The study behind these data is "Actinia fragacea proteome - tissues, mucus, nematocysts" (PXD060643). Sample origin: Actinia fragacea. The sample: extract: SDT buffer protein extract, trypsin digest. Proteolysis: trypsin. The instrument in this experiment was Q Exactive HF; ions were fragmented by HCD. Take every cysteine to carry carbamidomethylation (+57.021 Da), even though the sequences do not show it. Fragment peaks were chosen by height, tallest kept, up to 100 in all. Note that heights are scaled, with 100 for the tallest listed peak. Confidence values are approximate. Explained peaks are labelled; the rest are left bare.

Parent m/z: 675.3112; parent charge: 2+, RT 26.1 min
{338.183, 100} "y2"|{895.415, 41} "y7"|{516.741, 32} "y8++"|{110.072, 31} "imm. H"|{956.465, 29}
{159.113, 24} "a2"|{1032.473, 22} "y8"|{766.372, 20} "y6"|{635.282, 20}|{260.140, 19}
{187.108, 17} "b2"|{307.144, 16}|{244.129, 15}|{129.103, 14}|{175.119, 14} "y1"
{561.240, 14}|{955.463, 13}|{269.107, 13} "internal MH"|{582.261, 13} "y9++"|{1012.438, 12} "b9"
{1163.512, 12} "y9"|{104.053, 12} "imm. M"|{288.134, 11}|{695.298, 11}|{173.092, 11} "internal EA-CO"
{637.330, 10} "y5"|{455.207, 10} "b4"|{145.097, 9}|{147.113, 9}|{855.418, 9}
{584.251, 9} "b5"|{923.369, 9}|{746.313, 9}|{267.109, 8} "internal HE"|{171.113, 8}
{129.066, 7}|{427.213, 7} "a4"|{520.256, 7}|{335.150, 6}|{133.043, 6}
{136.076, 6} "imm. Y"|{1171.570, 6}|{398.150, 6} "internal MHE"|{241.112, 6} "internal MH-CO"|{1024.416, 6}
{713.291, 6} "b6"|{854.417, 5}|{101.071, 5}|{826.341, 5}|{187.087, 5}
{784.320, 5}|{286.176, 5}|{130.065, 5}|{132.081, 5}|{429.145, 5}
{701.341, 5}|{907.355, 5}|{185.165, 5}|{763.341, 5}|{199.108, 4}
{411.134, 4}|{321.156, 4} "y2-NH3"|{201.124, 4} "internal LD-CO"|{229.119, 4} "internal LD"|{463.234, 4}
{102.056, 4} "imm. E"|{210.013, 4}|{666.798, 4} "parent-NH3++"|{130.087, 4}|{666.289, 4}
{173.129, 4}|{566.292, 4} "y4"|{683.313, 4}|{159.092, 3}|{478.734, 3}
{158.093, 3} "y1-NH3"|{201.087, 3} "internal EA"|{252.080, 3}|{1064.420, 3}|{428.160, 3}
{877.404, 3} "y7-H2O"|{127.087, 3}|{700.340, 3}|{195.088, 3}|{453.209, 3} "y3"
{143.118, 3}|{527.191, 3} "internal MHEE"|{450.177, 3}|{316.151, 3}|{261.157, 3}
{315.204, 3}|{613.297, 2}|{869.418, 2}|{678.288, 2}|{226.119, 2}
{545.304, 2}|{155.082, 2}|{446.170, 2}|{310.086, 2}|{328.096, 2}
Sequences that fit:
#1 SVMHEEALDYR (0.99)
Mods: none
Precursor error: -0.2 ppm
Cleavages seen: 9 of 10
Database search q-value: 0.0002
Neutral mass: 1348.608 Da
Order not fixed by the main ion series: S1-V2